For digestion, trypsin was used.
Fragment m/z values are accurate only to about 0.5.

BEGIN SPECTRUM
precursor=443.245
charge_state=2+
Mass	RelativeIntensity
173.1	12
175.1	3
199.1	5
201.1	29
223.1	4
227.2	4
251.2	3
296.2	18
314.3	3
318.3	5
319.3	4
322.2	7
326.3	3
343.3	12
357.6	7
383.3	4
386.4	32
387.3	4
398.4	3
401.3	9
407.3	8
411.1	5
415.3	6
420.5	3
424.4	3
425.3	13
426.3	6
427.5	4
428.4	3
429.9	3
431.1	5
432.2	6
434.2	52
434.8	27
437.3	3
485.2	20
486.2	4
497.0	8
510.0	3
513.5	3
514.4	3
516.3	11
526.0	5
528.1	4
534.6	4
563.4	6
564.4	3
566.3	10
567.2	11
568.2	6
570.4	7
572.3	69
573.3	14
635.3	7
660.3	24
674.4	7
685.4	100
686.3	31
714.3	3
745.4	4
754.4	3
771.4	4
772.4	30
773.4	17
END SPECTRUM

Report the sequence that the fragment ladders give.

The precursor appears at m/z 443.245 with charge 2+; its neutral mass is 884.475 Da.

For the y series, read from the C-terminus and start from water plus a proton (19.018):
y1 175.1: +156.1 = R
y2 322.2: +147.1 = F
y3 485.2: +163.0 = Y
y4 572.3: +87.1 = S
y5 685.4: +113.1 = L/I
y6 772.4: +87.0 = S
From the final y ion to the whole peptide (MH+): 113.1 = L/I

The b-ion series, read from the N-terminus, with a start of 1.007 (one proton):
b2 201.1: +200.1 = a gap, perhaps A + E, or C + P, or L/I + S, or T + V
b3 314.3: +113.2 = L/I
b4 401.3: +87.0 = S
Step from the last b ion to MH+ less water: 466.2 = residues left unassigned

The peptide comes out as ISLSYFR, calculated mass 884.476 Da. These steps cannot tell L from I.

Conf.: firm, 99%
Assigned peaks: y1 175.1, y2 322.2, y3 485.2, y4 572.3, y5 685.4, y5(2+) 343.3, y6 772.4, y6(2+) 386.4, b2 201.1, b3 314.3, b4 401.3, y6-18 754.4, b3-18 296.2, a2 173.1, parent-18(2+) 434.2, y3 M+1 486.2, y4 M+1 573.3, y5 M+1 686.3, y6 M+1 773.4